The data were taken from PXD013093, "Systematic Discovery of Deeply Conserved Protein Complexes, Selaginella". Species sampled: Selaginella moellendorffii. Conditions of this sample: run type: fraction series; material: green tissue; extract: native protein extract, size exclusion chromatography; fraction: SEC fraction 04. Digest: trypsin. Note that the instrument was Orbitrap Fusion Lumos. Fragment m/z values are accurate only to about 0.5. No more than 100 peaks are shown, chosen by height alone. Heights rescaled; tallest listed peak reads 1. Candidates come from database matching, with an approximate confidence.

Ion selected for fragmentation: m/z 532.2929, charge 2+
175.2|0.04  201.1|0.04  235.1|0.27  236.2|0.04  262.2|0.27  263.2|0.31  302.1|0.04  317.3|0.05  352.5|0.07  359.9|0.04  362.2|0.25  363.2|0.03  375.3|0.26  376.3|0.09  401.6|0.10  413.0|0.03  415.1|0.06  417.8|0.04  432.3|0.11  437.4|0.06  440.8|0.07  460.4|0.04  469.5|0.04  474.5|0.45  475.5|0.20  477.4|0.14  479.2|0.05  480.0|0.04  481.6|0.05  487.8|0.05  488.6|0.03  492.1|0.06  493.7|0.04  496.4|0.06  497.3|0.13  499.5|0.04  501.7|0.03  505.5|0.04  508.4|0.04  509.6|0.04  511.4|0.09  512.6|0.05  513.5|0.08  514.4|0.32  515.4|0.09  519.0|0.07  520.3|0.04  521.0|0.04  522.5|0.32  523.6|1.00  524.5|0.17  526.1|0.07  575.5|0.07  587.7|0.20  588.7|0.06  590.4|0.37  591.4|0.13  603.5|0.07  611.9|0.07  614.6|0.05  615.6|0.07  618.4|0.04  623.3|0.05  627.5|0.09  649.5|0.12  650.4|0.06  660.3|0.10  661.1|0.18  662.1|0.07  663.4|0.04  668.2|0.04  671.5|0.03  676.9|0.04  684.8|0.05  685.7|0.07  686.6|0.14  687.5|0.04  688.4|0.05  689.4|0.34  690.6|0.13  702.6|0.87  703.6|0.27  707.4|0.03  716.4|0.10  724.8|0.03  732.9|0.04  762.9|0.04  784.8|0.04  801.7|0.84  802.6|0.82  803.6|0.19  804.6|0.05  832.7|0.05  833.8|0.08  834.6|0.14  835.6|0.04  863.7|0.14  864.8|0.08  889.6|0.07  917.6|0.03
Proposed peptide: DFVDIVLSR
Chance of being right: 0.99
Lower-ranked matches: none in contention
Mass error: +0.3 ppm; Matched intensity: 51%; Order not shown by the fragments: D1-F2
Peak annotations: 175.2 -> y1, 235.1 -> a2, 262.2 -> y2, 263.2 -> b2, 362.2 -> b3, 363.2 -> b3 isotope, 375.3 -> y3, 376.3 -> y3 isotope, 401.6 -> y7(2+), 474.5 -> y4, 477.4 -> b4, 523.6 -> parent-H2O(2+), 587.7 -> y5, 588.7 -> y5 isotope, 590.4 -> b5, 591.4 -> b5 isotope, 671.5 -> b6-H2O, 689.4 -> b6, 690.6 -> b6 isotope, 702.6 -> y6, 703.6 -> y6 isotope, 801.7 -> y7, 889.6 -> b8